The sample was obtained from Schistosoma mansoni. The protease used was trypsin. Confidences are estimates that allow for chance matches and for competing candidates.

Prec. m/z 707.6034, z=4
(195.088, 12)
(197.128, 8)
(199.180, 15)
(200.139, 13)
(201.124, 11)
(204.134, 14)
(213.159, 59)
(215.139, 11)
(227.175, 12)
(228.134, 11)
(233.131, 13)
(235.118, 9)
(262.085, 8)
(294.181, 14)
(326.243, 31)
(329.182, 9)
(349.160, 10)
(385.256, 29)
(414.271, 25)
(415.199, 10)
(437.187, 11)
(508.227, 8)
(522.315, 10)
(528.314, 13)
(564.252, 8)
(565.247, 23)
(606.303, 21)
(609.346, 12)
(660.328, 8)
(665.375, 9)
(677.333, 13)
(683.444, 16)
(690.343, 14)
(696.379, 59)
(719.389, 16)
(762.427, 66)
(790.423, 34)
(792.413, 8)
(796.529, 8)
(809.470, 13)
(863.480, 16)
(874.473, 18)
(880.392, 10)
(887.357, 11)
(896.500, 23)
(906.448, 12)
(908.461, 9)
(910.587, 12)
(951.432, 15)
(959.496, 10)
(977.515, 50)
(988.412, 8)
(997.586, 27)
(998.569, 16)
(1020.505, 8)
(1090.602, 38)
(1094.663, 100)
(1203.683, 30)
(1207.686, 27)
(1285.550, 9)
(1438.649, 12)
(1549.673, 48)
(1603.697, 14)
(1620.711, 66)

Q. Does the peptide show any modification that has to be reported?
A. No reportable modification.

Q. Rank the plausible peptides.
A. HGNQAGISDAFEGHQAPITSISSHPLR, 99%

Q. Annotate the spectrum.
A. 385.256 (y3+); 522.315 (y4+); 609.346 (y5+); 696.379 (y6+); 809.470 (y7+); 896.500 (y8+); 1207.686 (y11+); 195.088 (b2+); 437.187 (b4+); 508.227 (b5+); 565.247 (b6+); 880.392 (b9+); 951.432 (b10+); 1549.673 (b15+); 1620.711 (b16+); 792.413 (y15-NH3++); 660.328 (b7-H2O+); 1603.697 (b16-NH3+); 329.182 (int. AGIS)

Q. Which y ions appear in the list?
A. y3, y4, y5, y6, y7, y8 and y11.

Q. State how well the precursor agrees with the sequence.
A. The calculated m/z equals 707.6022; accordingly, the error equals +1.7 ppm.

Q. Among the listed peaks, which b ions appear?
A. b2, b4, b5, b6, b9, b10, b15 and b16.